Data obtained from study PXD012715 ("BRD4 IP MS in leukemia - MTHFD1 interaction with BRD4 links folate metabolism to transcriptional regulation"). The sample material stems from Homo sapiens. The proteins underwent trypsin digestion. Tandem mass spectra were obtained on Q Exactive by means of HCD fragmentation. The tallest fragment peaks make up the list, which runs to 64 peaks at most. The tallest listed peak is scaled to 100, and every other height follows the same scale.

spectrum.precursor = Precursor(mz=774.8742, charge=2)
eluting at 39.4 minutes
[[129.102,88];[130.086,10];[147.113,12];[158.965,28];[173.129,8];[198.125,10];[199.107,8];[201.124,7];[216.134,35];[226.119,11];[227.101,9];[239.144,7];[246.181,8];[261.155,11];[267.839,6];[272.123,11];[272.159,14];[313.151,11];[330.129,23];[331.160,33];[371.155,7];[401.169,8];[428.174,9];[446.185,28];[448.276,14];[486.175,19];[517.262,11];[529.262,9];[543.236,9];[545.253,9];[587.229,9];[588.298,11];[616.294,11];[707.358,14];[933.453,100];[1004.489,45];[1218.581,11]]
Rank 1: SKDDVAPESGDTTVK 99%
Modified residues: none; Calculated monoisotopic mass: 1547.7315 Da; Share of listed intensity explained: 82%; Protein match: Ribosomal L1 domain-containing protein 1 (RSL1D1, O76021); Position in protein: 317-331; Taxon: Homo sapiens; Neutral mass: 1547.734 Da; Specificity: one end was not made by the enzyme; Residues whose order the peaks leave open: S1-K2, P7-E8, S9-D11
Assignments:
[[129.102,88] [y1-H2O+];[130.086,10] [y1-NH3+];[147.113,12] [y1+];[158.965,28] [none];[173.129,8] [TV-CO internal];[198.125,10] [b2-H2O+];[199.107,8] [b2-NH3+];[201.124,7] [TV internal];[216.134,35] [b2+];[226.119,11] [none];[227.101,9] [PE internal];[239.144,7] [none];[246.181,8] [y2+];[261.155,11] [none];[267.839,6] [none];[272.123,11] [none];[272.159,14] [none];[313.151,11] [b3-H2O+];[330.129,23] [DDV internal];[331.160,33] [b3+];[371.155,7] [PESG internal];[401.169,8] [DDVA internal];[428.174,9] [b4-H2O+];[446.185,28] [b4+];[448.276,14] [y4+];[486.175,19] [none];[517.262,11] [a5+];[529.262,9] [none];[543.236,9] [none];[545.253,9] [b5+];[587.229,9] [PESGDT internal];[588.298,11] [a6+];[616.294,11] [b6+];[707.358,14] [y7+];[933.453,100] [y9+];[1004.489,45] [y10+];[1218.581,11] [y12+]]